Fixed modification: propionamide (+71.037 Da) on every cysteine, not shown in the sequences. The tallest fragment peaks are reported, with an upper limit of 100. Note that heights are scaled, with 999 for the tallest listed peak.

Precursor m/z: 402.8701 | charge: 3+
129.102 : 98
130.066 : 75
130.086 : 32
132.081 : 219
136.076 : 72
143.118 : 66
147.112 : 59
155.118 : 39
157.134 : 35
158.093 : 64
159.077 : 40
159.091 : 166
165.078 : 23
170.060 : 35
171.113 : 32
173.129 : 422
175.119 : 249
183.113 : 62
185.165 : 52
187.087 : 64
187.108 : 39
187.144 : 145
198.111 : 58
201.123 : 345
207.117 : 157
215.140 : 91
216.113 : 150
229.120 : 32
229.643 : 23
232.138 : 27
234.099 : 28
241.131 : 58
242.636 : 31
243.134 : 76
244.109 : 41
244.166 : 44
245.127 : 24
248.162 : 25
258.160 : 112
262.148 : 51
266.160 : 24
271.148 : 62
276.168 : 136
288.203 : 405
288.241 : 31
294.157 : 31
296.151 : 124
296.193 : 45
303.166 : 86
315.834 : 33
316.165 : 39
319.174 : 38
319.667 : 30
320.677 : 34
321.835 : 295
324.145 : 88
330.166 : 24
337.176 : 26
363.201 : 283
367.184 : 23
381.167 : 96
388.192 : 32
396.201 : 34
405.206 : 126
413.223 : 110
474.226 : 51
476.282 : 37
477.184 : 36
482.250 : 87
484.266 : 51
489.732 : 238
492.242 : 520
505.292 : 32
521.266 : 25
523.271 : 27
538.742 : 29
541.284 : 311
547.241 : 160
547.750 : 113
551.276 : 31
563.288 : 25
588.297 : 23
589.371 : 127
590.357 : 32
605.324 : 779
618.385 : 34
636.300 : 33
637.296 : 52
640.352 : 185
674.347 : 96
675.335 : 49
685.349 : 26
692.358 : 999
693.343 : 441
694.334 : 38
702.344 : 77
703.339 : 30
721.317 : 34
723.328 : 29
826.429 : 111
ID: GWHWVGAHTR
Assignment confidence: very strong
PTMs: none; Molecular formula: C56H75N19O12; Precursor error: +3.5 ppm; Matched intensity: 25%; Bond coverage: 8 of 9; Protein's organism: Mus musculus; Measured neutral mass: 1205.588 Da; Order not shown by the fragments: G1-W2
Assignments: y5+ at 541.284 | y8+++ at 321.835 | y1+ at 175.119 | y6+ at 640.352 | immonium W at 159.091 | y3++ at 207.117 | a2+ at 216.113 | y2+ at 276.168 | y7-NH3++ at 405.206 | y2-H2O+ at 258.160 | y7+ at 826.429 | y3+ at 413.223 | b3+ at 381.167 | y8++ at 482.250 | y1-NH3+ at 158.093 | y5++ at 271.148 | y3-H2O++ at 198.111 | y4+ at 484.266 | b2+ at 244.109 | y3-NH3+ at 396.201 | y6++ at 320.677 | y4++ at 242.636 | b6+ at 723.328 | y5-H2O+ at 523.271

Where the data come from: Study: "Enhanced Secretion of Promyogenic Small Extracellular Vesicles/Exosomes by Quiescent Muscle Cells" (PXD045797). In terms of species, the sample is from Mus musculus. The sample: strain: C2C12A2 myoblast subclone; material: small extracellular vesicles (exosomes) from culture supernatant; extract: ultracentrifugation exosome pellet, SDS-PAGE in-gel trypsin digest. For digestion, trypsin was used. Acquired on Orbitrap Exploris 240 with HCD.